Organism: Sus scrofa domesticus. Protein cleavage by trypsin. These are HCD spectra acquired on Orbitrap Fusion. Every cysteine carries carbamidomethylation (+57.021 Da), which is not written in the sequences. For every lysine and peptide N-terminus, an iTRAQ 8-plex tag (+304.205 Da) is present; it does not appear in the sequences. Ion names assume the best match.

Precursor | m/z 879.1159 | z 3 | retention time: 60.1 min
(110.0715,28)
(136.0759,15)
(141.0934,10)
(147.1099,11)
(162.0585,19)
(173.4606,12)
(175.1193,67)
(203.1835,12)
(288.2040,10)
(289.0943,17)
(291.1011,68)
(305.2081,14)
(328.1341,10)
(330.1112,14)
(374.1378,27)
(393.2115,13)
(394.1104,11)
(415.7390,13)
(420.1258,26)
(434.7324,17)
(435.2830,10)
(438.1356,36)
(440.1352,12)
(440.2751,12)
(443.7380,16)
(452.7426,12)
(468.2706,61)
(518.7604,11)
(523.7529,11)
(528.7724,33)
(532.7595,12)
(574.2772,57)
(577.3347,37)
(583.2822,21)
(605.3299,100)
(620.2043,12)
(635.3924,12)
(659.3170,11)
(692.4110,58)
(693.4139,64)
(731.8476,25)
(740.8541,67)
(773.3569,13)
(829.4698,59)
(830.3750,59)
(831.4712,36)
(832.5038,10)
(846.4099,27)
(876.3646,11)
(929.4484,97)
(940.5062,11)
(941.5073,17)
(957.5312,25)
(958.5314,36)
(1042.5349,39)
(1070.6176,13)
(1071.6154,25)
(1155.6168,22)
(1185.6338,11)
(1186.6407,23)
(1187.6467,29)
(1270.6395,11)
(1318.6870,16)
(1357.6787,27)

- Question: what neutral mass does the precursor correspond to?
  2634.326 Da = 3 × (m/z − 1.00728).

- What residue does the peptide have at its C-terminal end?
  R, arginine.

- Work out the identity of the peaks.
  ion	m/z
imm(H)	110.0715
imm(Y)	136.0759
y_1	175.1193
b_4-H2O++	393.2115
a_1	440.2751
b_5-H2O++	443.7380
b_5++	452.7426
b_1	468.2706
b_6-H2O++	523.7529
b_6++	532.7595
b_7-H2O++	574.2772
a_2	577.3347
b_7++	583.2822
b_2	605.3299
y_5	659.3170
b_10-H2O++	731.8476
b_10++	740.8541
y_6	773.3569
y_7	830.3750
y_8	929.4484
y_9	1042.5349
y_10	1155.6168
y_11	1270.6395
y_12	1357.6787

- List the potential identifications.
  YHPTTCTISDLIVGNSYSFR
Conf.: 90%
Other possibilities: n/a

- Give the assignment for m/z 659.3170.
  The annotation at m/z 659.3170 is y_5, which stands for the last 5 residues (SYSFR), charge 1+.

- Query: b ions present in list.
  b1, b2, b5, b6, b7 and b10.